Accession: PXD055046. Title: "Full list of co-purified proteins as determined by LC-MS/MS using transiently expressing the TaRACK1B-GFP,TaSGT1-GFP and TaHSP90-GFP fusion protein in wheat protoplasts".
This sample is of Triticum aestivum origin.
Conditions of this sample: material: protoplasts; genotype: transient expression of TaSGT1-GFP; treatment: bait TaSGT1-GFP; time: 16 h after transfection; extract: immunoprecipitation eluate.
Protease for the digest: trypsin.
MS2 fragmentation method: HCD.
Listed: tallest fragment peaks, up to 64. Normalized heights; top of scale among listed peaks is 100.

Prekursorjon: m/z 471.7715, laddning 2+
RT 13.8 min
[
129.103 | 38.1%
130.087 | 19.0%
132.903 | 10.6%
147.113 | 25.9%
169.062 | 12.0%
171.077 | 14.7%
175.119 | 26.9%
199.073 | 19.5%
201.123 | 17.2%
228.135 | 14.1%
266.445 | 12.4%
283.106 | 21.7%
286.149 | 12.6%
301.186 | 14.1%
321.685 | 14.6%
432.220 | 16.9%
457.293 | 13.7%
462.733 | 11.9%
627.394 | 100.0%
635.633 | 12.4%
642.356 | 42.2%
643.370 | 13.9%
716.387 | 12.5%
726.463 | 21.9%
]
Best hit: ESVGIRPGK
Reliability: high
PTMs: none
Calculated monoisotopic mass: 941.5294 Da
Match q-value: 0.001
Source protein: Large ribosomal subunit protein uL4 C-terminal domain-containing protein (CFC21_073985, A0A9R1HMT4)
Location: 188-196
Precursor neutral mass: 941.528 Da
Stretches of unproven order: E1-S2, G4-I5, P7-G8
Peak annotations: {"y6": 627.394, "b6": 642.356, "y1-H2O": 129.103, "y1": 147.113, "y7": 726.463, "b2-H2O": 199.073, "y1-NH3": 130.087, "b6(2+)": 321.685, "y3": 301.186, "y4": 457.293}